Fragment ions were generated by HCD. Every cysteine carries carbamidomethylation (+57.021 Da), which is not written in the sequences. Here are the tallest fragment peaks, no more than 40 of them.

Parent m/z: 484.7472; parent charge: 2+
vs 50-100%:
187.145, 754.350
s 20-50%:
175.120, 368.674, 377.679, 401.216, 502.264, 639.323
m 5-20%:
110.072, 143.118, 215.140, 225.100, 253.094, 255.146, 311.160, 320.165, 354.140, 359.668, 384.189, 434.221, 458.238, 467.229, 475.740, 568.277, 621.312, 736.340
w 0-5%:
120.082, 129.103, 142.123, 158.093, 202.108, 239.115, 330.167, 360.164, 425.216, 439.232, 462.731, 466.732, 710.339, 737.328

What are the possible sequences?
TIDHTPER (secure, 99%)

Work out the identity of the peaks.
110.072 imm H
158.093 y1-NH3
175.120 y1
187.145 a2
215.140 b2
225.100 internal DH-CO
239.115 internal HT
253.094 internal DH
311.160 y5-H2O^2
320.165 y5^2
330.167 b3
354.140 internal DHT
368.674 y6-H2O^2
377.679 y6^2
384.189 y3-NH3
401.216 y3
425.216 y7-H2O^2
434.221 y7^2
439.232 a4
467.229 b4
475.740 parent-H2O^2
502.264 y4
568.277 b5
621.312 y5-H2O
639.323 y5
736.340 y6-H2O
737.328 y6-NH3
754.350 y6

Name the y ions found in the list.
y1, y3, y4, y5, y6 and y7.

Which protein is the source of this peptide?
Protein phosphatase Mn(2+)-dependent 1K (PPM1K, Q8N3J5), residues 223 to 230.